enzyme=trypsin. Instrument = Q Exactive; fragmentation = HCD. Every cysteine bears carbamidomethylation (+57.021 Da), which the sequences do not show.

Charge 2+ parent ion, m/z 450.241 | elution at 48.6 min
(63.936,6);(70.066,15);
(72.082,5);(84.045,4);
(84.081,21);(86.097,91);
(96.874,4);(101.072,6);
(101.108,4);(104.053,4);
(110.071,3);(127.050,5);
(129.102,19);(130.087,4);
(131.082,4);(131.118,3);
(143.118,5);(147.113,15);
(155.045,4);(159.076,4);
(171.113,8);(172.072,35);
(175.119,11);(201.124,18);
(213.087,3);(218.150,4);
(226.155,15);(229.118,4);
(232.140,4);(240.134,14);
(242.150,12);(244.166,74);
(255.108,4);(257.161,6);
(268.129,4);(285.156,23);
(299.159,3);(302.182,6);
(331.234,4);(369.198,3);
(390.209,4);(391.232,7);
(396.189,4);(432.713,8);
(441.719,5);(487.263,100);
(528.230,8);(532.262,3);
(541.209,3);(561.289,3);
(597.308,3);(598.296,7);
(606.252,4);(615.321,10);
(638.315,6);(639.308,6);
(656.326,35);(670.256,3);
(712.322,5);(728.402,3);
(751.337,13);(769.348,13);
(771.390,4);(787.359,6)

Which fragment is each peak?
{"y5": 487.263, "Imm-L/I": 86.097, "b2": 172.072, "b3": 285.156, "Imm-P": 70.066, "LQ internal": 242.150, "y1": 175.119, "y6": 615.321, "y6-NH3": 598.296, "Imm-Q": 101.072, "a3": 257.161, "b2-NH3": 155.045, "y4": 390.209, "b4-NH3": 396.189, "GT-CO internal": 131.082, "b3-NH3": 268.129, "y2": 232.140, "Imm-Q-NH3": 84.045, "GT internal": 159.076, "y7": 728.402, "y6-H2O++": 299.159, "y6-H2O": 597.308}

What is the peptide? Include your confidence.
* GNLQPGTGR 0.99

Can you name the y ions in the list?
y1, y2, y4, y5, y6 and y7.

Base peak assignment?
Assignment for m/z 487.263: y5, i.e. the last 5 residues (PGTGR), charge 1+.

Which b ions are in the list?
b2 and b3.

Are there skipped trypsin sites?
No site was missed.